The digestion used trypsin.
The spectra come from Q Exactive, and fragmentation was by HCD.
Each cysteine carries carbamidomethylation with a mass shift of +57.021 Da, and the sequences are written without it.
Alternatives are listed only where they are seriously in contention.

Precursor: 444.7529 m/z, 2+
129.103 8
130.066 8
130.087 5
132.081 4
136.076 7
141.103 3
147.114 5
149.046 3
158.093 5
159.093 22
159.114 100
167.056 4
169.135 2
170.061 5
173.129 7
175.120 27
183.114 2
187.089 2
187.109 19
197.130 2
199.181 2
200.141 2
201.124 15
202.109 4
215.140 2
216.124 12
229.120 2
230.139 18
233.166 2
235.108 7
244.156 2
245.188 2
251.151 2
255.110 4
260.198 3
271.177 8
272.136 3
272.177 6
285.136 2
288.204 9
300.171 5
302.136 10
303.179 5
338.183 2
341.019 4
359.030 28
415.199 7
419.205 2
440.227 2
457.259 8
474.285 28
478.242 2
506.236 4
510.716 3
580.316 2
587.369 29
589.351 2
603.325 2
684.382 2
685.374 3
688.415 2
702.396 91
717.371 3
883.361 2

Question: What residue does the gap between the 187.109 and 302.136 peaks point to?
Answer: The interval measures 115.027 and matches aspartate (D), residue mass 115.027.

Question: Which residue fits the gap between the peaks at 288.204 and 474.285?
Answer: Measured gap 186.081 versus residue mass 186.079: a match to tryptophan (W).

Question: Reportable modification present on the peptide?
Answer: No, there is none to report.

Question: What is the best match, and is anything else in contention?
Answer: SVDIWLR
Match confidence: confident

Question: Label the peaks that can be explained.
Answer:
ion	m/z
y1-NH3	158.09
immonium W	159.09
a2	159.11
y1	175.12
b2	187.11
int DI-CO	201.12
int DI	229.12
y2-NH3	271.18
int IW-CO	272.18
y2	288.20
int IW	300.17
b3	302.14
int DIW	415.20
y3-NH3	457.26
y3	474.29
y4	587.37
y5-H2O	684.38
y5-NH3	685.37
y5	702.40

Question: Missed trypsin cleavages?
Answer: No missed cleavages.